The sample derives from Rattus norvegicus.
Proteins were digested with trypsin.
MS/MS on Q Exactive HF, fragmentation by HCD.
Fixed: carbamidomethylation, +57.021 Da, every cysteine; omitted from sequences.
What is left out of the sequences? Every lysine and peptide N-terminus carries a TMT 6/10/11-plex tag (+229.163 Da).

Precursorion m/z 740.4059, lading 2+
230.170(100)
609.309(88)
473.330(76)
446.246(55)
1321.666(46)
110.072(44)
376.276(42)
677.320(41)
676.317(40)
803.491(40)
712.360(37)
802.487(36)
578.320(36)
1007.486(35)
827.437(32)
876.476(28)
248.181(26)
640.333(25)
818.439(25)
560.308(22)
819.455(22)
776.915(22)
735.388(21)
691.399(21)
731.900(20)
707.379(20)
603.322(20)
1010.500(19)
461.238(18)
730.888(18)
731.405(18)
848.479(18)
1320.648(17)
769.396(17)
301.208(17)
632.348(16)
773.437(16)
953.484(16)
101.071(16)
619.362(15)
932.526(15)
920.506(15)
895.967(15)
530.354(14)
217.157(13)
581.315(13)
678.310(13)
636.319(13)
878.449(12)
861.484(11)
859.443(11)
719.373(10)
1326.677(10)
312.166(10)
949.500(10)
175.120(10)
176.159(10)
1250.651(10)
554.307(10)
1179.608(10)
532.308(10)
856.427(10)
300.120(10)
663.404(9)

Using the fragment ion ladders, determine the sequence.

Neutral mass 1478.797 Da (precursor m/z 740.4059, 2+).

y ladder (C-terminus first), start = water + proton (19.018):
y1 376.276: +357.258 = K(+229.16)
y2 473.330: +97.054 = P
y 773.437: +300.107 = a gap (could be H + Y, or N + W, in either order)
y 920.506: +147.069 = F
y 1179.608: +259.102 = a gap (could be C(+57.02) + V, or M + Q, in either order)
Mass difference, last y ion to MH+: 300.20 = A with the terminal +229.16

Reading the b ions from the N-terminus, with a proton (1.007) as the start:
b1 301.208: +300.201 = A with the terminal +229.16
b2 461.238: +160.030 = C(+57.02)
b3 560.308: +99.070 = V
b4 707.379: +147.071 = F
b6 878.449: +171.070 = a gap (could be G + N, in either order)
b7 1007.486: +129.037 = E
From the final b ion to the whole peptide (MH+ minus water): 454.31 = a gap (could be K(+229.16) + P, in either order)

From these steps alone: ACVF[gap 171.070]EPK.

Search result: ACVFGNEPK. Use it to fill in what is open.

171.070 = GN (calculated 171.064)
Calculated mass 1478.796 Da; observed 1478.797 Da.

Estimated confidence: 99%
What each peak is: cleaved tag (230.17) | b1 (301.21) | y1 (376.28) | b2 (461.24) | y2 (473.33) | a3 (532.31) | b3 (560.31) | b4 (707.38) | precursor-18^2+ (731.41) | precursor-17^2+ (731.90) | y5 (773.44) | b6 (878.45) | y6 (920.51) | b7 (1007.49) | y8 (1179.61)